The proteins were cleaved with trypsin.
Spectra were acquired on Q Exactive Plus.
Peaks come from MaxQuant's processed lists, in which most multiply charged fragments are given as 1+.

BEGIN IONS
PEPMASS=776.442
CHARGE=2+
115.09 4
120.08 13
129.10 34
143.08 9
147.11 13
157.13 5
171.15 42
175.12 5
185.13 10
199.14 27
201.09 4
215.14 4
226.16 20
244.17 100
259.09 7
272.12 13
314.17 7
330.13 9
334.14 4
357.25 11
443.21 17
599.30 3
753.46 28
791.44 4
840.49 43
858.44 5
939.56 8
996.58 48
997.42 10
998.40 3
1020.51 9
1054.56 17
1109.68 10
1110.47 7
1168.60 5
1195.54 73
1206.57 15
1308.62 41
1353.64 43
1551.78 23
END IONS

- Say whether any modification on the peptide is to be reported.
  Nope.

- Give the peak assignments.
  a2	157.13
y1	175.12
b2	185.13
b3	314.17
internal-AEE	330.13
b4	443.21
y7	753.46
y8	840.49
y9	939.56
y10	996.58
y11	1109.68

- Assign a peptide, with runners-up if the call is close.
  * IAEEIGVSPPTVLAR: confident, 99%